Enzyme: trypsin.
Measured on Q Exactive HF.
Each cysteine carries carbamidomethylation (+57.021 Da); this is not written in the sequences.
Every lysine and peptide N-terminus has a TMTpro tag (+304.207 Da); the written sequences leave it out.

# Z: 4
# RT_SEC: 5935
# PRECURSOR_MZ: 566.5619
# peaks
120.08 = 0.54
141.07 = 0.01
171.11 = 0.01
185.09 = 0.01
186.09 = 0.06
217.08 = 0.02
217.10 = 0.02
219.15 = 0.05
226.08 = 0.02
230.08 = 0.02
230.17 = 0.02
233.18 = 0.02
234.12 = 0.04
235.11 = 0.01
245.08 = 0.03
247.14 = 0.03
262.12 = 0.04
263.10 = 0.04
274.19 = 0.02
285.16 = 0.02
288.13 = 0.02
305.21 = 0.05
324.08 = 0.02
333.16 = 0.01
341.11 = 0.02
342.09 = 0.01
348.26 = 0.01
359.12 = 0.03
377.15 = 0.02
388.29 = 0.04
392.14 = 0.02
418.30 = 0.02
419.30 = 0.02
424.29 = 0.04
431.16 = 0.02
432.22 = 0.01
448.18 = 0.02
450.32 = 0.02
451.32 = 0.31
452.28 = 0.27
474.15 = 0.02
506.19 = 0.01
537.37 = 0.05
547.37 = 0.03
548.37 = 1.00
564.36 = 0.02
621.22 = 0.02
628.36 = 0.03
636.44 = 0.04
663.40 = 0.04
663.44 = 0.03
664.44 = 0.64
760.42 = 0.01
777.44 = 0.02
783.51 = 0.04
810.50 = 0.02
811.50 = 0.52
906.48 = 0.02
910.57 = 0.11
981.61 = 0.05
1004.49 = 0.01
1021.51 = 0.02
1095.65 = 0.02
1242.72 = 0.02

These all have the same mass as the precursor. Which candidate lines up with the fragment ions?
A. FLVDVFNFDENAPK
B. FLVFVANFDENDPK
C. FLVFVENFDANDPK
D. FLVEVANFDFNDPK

B, sequence FLVFVANFDENDPK. Matched fragment ions of the b and y series: 5 for A, 13 for B, 9 for C and 7 for D.

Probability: 0.99
Marked peaks:
451.32	y1
548.37	y2
663.40	y3
777.44	y4
906.48	y5
1021.51	y6
452.28	b1
664.44	b3
811.50	b4
910.57	b5
981.61	b6
1095.65	b7
1242.72	b8
760.42	y4-17
1004.49	y6-17
424.29	a1
537.37	a2
636.44	a3
783.51	a4
171.11	int(VA)
186.09	int(AN)
217.08	int(DE-28)
219.15	int(VF-28)
230.08	int(ND)
234.12	int(NF-28)
235.11	int(FD-28)
245.08	int(DE)
247.14	int(VF)
262.12	int(NF)
263.10	int(FD)
285.16	int(VAN)
333.16	int(ANF)
341.11	int(DEN-18)
359.12	int(DEN)
377.15	int(NFD)
392.14	int(FDE)
432.22	int(FVAN)
448.18	int(ANFD)
474.15	int(DEND)
506.19	int(NFDE)
120.08	F immonium
305.21	whole tag